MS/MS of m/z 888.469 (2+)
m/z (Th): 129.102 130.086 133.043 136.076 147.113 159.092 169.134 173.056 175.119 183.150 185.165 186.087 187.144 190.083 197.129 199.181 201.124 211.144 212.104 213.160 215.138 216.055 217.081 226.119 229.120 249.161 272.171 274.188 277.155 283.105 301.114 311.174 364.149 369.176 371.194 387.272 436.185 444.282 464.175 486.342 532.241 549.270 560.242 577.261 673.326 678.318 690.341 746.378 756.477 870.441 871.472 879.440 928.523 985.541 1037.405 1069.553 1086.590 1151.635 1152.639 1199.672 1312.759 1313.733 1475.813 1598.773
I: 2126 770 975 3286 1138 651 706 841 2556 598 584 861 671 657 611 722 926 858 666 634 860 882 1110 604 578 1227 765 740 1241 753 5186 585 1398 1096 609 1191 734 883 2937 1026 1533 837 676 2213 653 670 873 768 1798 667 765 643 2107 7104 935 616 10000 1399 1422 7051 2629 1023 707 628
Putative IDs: {"DGQYLLTGGDNGVVIVR": "high"}
Mods: none; Theoretical neutral mass: 1774.9214 Da; Intensity explained: 67%; Organism: Mus musculus; Measured neutral mass: 1774.923 Da; Residues whose order the peaks leave open: D1-G2, G9-D10, N11-V13
Assigned peaks: y11 (1086.590) | y10 (985.541) | y12 (1199.672) | b3 (301.114) | Y immonium (136.076) | b4 (464.175) | y13 (1312.759) | y1 (175.119) | b5 (577.261) | y9 (928.523) | y7 (756.477) | int(YL) (277.155) | int(YL-28) (249.161) | y3 (387.272) | y4 (486.342) | b6 (690.341) | int(GQ) (186.087) | int(LT) (215.138) | b2 (173.056) | a5 (549.270) | b3-18 (283.105) | y2 (274.188) | a4 (436.185) | y14 (1475.813) | int(LT-28) (187.144) | b6-17 (673.326) | int(VI) (213.160) | int(LT-18) (197.129) | int(VI-28) (185.165)

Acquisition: Derived from Mus musculus. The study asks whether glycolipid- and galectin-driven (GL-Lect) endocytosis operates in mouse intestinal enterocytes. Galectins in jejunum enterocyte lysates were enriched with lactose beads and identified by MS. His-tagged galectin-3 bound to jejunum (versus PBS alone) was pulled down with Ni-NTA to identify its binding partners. Conditions of this sample: strain: C57BL/6; material: jejunum enterocytes. Digest: trypsin. Tandem mass spectra were obtained by HCD.